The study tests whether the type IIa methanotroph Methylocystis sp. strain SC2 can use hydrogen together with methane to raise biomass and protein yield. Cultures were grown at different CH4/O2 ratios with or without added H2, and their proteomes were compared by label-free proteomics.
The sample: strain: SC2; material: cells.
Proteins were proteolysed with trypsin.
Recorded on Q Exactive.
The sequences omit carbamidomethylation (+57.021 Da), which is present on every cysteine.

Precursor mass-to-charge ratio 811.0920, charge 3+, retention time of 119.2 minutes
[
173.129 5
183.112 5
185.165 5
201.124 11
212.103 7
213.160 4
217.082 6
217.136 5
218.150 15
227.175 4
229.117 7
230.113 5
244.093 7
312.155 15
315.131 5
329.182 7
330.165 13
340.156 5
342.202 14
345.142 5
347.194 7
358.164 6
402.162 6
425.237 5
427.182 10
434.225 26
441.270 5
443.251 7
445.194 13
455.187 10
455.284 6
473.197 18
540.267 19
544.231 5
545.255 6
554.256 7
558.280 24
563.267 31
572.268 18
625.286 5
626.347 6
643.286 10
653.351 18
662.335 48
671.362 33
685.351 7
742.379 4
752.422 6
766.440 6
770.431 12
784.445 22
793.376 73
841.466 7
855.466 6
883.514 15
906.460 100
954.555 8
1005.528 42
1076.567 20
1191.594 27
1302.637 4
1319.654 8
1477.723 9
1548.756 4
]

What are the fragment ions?
218.150 (y2 +AK), 347.194 (y3 +E), 434.225 (y4 +S), 563.267 (y5 +E), 662.335 (y6 +V), 793.376 (y7 +M), 906.460 (y8 +L), 1005.528 (y9 +V), 1076.567 (y10 +A), 1191.594 (y11 +D), 1319.654 (y12 +Q), 1477.723 (y14 +GT), 1548.756 (y15 +A), 201.124 (b2 +LS), 330.165 (b3 +E), 443.251 (b4 +L), 558.280 (b5 +D), 671.362 (b6 +L), 784.445 (b7 +I), 883.514 (b8 +V), 954.555 (b9 +A), 329.182 (y3-H2O), 545.255 (y5-H2O), 1302.637 (y12-NH3), 183.112 (b2-H2O), 312.155 (b3-H2O), 425.237 (b4-H2O), 540.267 (b5-H2O), 653.351 (b6-H2O), 766.440 (b7-H2O), 173.129 (a2), 185.165 (internal-IV-CO), 212.103 (internal-TQ-H2O), 213.160 (internal-IV), 217.082 (internal-SE), 227.175 (internal-LI), 229.117 (internal-LD), 230.113 (internal-TQ), 244.093 (internal-QD), 315.131 (internal-QDA), 342.202 (internal-LDL), 345.142 (internal-TQD), 358.164 (internal-ELD), 402.162 (internal-GTQD), 441.270 (internal-DLIV), 445.194 (internal-SELD), 455.284 (internal-LDLI)

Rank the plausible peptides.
{"LSELDLIVAGTQDAVLMVESEAK": 0.99}

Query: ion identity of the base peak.
The signal at m/z 906.460 is annotated y8: the last 8 residues (LMVESEAK), charge 1+.

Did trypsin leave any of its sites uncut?
Zero missed sites.

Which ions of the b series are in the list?
b2, b3, b4, b5, b6, b7, b8 and b9.